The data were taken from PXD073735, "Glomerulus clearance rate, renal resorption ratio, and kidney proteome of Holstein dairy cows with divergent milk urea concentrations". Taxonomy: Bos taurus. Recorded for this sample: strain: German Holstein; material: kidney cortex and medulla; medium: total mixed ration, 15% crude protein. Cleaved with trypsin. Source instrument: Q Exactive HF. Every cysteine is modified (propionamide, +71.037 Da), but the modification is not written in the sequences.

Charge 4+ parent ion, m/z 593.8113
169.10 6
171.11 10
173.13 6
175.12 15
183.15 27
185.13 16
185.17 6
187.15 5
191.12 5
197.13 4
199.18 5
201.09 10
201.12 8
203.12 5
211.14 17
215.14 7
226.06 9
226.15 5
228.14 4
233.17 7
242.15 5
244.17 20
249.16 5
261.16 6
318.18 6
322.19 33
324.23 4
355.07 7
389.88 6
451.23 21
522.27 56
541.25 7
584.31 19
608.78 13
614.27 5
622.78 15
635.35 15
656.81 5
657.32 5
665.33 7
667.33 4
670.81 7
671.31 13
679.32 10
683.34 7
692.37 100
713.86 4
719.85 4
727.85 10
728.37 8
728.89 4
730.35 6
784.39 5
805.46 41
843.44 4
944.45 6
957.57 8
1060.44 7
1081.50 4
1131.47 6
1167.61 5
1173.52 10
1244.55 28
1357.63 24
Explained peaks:
171.11	internal LG
173.13	internal SI-CO
175.12	y1
183.15	internal LP-CO
185.13	b2
201.09	internal AE
201.12	internal SI
211.14	internal LP
228.14	internal IN
242.15	internal GLA
318.18	y5(2+)
322.19	y2
324.23	internal LPI
451.23	y3
522.27	y4
541.25	b10(2+)
614.27	b11-NH3(2+)
622.78	b11(2+)
635.35	y5
670.81	b12-NH3(2+)
679.32	b12(2+)
683.34	b7-H2O
692.37	y6
727.85	b13(2+)
784.39	b14(2+)
805.46	y7
1081.50	b10
1244.55	b11
1357.63	b12
Leading candidate: IANDSSINHEYLPILGLAEFR 0.99
Modifications: none; Molecular formula: C107H166N28O33; Theoretical neutral mass: 2371.2172 Da; Precursor mass error: -0.5 ppm; Explained intensity: 68%; Backbone bonds with an ion: 12 of 20; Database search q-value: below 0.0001; Protein's organism: Bos taurus; Precursor neutral mass: 2371.216 Da; Order not shown by the fragments: I1-A2, N3-E10